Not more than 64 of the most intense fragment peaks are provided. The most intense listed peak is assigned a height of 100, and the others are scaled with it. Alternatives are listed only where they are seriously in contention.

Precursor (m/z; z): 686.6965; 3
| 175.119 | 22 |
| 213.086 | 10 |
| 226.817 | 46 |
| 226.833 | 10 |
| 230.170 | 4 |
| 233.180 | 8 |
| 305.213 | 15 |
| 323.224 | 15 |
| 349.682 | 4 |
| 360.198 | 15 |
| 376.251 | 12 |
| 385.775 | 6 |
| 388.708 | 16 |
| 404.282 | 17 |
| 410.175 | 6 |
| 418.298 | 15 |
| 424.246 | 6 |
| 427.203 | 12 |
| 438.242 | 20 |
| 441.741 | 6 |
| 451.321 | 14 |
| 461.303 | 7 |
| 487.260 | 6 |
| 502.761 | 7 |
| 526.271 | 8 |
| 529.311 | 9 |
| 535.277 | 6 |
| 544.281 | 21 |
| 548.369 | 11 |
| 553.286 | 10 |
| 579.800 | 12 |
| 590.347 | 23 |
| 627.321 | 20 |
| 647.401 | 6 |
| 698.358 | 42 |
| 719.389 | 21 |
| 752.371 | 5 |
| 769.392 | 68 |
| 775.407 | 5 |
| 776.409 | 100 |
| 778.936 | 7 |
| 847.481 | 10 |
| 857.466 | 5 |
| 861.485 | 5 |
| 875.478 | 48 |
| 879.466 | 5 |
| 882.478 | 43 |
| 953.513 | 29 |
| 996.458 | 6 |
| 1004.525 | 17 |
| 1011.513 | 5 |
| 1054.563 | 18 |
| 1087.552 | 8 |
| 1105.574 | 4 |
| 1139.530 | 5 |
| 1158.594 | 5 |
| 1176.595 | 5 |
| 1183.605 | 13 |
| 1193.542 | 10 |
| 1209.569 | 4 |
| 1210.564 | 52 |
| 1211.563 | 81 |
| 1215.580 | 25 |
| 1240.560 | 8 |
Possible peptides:
#1 (tmtpro)-VGEEGVETALAATVHDR (confident)
Mods: a TMTpro tag on the N-terminus
Chemical formula: C81[13C]7H145N23[15N]2O31
Calculated monoisotopic mass: 2057.0714 Da
Explained intensity: 54%
Precursor neutral mass: 2057.068 Da
Explained peaks: 776.409 [b5], 769.392 [y7], 875.478 [b6], 882.478 [y8], 698.358 [y6], 953.513 [y9], 590.347 [b3], 175.119 [y1], 719.389 [b4], 627.321 [y5], 1054.563 [y10], 404.282 [b1], 1004.525 [b7], 305.213 [cleaved tag], 1183.605 [y11], 427.203 [y3], 847.481 [a6], 1087.552 [b8-H2O], 526.271 [y4], 461.303 [b2], 441.741 [y8++], 410.175 [y3-NH3], 1176.595 [b9], 752.371 [y7-NH3], 857.466 [b6-H2O], 1158.594 [b9-H2O], 349.682 [y6++], 1105.574 [b8]

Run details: Digestion enzyme: trypsin. Instrument of acquisition: Orbitrap Fusion Lumos.